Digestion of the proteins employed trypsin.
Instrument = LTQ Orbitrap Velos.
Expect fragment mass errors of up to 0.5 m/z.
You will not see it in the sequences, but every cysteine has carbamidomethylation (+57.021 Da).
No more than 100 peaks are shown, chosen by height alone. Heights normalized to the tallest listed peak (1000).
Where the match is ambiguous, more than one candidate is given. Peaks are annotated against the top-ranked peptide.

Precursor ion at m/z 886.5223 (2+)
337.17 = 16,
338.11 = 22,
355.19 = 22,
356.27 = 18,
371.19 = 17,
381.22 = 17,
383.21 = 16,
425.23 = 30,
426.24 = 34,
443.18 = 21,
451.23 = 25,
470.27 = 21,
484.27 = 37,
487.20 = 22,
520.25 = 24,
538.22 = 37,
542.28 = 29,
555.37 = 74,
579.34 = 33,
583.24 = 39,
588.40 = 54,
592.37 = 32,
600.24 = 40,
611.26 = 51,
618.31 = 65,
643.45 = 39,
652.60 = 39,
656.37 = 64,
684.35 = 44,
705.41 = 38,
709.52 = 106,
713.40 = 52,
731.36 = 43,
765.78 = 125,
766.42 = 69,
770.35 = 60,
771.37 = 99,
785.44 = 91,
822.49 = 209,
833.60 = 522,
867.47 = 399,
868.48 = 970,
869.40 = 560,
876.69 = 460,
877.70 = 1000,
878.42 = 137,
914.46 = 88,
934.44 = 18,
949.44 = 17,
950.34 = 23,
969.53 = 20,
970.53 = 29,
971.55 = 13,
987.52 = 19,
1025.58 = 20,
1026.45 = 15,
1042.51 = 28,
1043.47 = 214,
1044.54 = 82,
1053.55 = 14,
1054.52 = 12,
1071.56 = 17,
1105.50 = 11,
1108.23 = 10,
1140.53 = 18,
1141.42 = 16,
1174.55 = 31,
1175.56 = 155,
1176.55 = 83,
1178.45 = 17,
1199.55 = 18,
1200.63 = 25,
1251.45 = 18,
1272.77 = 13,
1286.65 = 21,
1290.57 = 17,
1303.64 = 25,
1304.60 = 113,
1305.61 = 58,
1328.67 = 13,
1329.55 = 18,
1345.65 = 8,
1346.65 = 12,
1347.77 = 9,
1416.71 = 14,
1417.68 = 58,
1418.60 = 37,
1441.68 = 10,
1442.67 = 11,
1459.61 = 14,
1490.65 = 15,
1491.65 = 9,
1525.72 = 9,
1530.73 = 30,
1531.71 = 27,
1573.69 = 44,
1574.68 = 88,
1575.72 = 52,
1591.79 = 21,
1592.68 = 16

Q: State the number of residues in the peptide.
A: Its length is 14 residues.

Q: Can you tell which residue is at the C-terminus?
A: It is arginine (R).

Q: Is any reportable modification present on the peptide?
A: Yes, a SILAC label on K6, a SILAC label on K13 and a heavy SILAC label on R14.

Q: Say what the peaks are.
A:
877.70 → precursor-H2O 2+
1043.47 → y8
822.49 → y13 2+
1175.56 → y9
878.42 → precursor-NH3 2+
765.78 → y12 2+
1304.60 → y10
709.52 → y11 2+
785.44 → y6
914.46 → y7
1574.68 → b13-NH3
1176.55 → y9 isotope
1044.54 → y8 isotope
555.37 → y4
1305.61 → y10 isotope
1417.68 → y11
588.40 → y9 2+
1575.72 → b13-NH3 isotope
684.35 → y5
1418.60 → y11 isotope
538.22 → y4-NH3
426.24 → y3
970.53 → b8-NH3
451.23 → b4-NH3
1200.63 → b10-NH3
338.11 → b3-NH3
355.19 → b3
1591.79 → b13
1286.65 → y10-H2O
987.52 → b8
1592.68 → b13 isotope
971.55 → b8-NH3 isotope
1346.65 → b11
1347.77 → b11 isotope

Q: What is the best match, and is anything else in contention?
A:
  QIILEK[+4.0251]EETEELK[+4.0251]R[+6.0201] - 99%